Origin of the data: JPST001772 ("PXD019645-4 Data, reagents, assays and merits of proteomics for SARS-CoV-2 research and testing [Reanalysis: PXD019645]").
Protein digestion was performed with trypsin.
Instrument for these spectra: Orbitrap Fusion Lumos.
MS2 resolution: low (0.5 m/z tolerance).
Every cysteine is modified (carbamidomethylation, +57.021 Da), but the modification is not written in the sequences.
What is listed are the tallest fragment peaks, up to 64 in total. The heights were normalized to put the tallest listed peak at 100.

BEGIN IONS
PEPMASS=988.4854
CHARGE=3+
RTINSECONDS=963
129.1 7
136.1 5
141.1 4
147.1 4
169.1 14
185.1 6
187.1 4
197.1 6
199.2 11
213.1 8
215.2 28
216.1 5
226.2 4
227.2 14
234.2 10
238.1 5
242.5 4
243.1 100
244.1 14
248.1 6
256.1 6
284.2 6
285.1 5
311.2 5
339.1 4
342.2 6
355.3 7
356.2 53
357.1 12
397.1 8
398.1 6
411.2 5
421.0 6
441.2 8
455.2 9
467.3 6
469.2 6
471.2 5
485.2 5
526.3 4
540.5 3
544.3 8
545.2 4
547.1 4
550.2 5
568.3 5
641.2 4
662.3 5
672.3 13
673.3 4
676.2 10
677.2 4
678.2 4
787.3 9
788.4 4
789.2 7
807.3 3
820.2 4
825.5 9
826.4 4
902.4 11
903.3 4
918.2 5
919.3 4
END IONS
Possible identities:
1) LELLVGSPASCMELELYGVDDKFYSK | 99%
Calculated monoisotopic mass: 2962.4344 Da
Backbone bonds with an ion: 11 of 25
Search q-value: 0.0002
Neutral mass: 2962.434 Da
Residues the ladder does not order: L1-E2, G6-V19
Fragment assignments:
immonium Y	136.1
y1	147.1
y3²⁺	199.2
a2	215.2
y2	234.2
b2	243.1
b3	356.2
b3 iso1	357.1
y3	397.1
a4	441.2
b4	469.2
y4	544.3
b5	568.3
y5	672.3
y5 iso1	673.3
y6	787.3
y6 iso1	788.4
y7	902.4
y7 iso1	903.3